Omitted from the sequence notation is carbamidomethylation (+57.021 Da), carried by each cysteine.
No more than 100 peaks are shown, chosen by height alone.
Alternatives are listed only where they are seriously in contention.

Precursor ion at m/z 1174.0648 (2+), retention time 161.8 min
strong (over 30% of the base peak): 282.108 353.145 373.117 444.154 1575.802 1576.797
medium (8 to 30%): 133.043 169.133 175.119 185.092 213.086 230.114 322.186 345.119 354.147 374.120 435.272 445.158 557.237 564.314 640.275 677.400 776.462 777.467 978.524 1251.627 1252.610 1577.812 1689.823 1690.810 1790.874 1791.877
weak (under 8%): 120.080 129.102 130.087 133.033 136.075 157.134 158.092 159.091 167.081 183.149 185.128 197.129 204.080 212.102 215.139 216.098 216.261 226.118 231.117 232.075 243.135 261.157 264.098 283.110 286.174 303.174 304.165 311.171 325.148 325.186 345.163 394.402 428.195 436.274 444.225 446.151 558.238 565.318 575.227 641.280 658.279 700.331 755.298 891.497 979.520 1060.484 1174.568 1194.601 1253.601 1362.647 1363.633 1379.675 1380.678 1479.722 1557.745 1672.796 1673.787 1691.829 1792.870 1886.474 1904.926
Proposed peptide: [+26.0157]-DACAITNPVQGSESDVIEIFR
Match probability: 90%
Mods: an acetaldehyde adduct on the N-terminus | Explained intensity: 68% | Backbone bonds with an ion: 17 of 20 | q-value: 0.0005 | Protein match: Probable alcohol dehydrogenase (PMI0657, B4ESZ6) | Location: 360-380 | Protein's organism: Proteus mirabilis | Neutral mass: 2346.115 Da | Residues the ladder does not order: D1-A2, P8-V9, S12-E13
Peak annotations: 120.08 Imm-F; 133.04 Imm-C(cam); 157.13 int(AI-CO); 158.09 y1-NH3; 169.13 int(PV-CO); 175.12 y1; 185.09 a2; 185.13 int(AI); 197.13 int(PV); 204.08 int(AC-CO); 212.10 int(NP); 213.09 b2; 215.14 int(IT); 216.10 int(TN); 232.08 int(AC); 243.14 int(IE); 286.17 int(AIT); 311.17 int(NPV); 322.19 y2; 325.19 int(PVQ); 345.12 a3; 373.12 b3; 374.12 b3 M+1; 435.27 y3; 436.27 y3 M+1; 444.15 b4; 445.16 b4 M+1; 557.24 b5; 558.24 b5 M+1; 564.31 y4; 565.32 y4 M+1; 640.28 b6-H2O; 641.28 b6-H2O M+1; 658.28 b6; 677.40 y5; 755.30 b7-NH3; 776.46 y6; 777.47 y6 M+1; 891.50 y7; 978.52 y8; 979.52 y8 M+1; 1194.60 y10; 1251.63 y11; 1362.65 y12-NH3; 1379.68 y12; 1380.68 y12 M+1; 1575.80 y14; 1576.80 y14 M+1; 1577.81 y14 M+2; 1672.80 y15-NH3; 1673.79 y15-NH3 M+1; 1689.82 y15; 1790.87 y16; 1791.88 y16 M+1; 1792.87 y16 M+2

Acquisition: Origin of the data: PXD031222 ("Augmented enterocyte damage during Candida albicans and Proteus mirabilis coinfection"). The study covers Candida albicans and Proteus mirabilis HI4320. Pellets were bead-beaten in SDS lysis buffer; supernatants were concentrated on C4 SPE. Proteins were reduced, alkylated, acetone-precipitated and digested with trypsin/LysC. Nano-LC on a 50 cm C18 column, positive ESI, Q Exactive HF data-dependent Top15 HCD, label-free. Conditions of this sample: strain: HI4320; medium: KBM cell culture medium; treatment: none (unconditioned medium); time: 5 h. enzyme=trypsin. Run on Q Exactive HF.